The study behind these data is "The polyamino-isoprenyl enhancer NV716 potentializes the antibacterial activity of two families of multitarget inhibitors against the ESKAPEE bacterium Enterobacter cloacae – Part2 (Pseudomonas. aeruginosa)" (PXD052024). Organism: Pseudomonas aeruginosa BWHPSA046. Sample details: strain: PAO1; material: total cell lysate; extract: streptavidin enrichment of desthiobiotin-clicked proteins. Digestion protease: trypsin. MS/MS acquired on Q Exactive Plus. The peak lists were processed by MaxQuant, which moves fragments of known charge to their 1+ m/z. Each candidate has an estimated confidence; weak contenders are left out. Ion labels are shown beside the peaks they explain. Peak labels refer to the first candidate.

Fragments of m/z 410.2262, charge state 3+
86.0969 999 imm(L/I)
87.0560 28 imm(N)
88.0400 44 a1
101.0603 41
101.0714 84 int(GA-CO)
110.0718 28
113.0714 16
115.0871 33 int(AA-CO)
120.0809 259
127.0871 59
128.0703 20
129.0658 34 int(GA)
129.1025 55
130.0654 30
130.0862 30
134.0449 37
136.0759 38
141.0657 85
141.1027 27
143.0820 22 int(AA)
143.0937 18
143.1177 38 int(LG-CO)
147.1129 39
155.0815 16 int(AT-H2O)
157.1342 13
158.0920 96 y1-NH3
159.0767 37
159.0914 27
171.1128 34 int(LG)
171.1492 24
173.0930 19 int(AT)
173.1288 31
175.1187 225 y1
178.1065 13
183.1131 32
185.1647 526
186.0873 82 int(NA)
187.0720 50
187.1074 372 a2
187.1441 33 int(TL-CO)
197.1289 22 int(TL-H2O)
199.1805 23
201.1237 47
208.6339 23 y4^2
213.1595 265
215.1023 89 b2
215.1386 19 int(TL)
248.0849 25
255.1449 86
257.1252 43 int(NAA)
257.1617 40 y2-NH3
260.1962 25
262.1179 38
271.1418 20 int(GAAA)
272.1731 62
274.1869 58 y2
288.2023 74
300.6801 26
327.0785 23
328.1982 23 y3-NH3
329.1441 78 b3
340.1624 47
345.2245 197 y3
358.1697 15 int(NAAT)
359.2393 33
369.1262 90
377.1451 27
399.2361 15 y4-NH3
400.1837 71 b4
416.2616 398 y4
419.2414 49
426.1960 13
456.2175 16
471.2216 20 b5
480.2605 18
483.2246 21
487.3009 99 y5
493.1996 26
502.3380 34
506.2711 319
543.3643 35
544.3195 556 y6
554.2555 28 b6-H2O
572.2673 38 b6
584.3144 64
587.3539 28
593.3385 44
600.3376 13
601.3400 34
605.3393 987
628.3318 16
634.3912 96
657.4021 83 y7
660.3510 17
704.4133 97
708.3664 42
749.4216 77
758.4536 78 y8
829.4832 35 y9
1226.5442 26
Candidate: DVNAATLGAAAVR
How sure: 99%
Formula: C51H89N17O18; Monoisotopic mass: 1227.6571 Da; Mass error: -0.3 ppm; Matched intensity: 48%; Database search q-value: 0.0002; Neutral mass: 1227.657 Da; Order taken from the database: D1-V2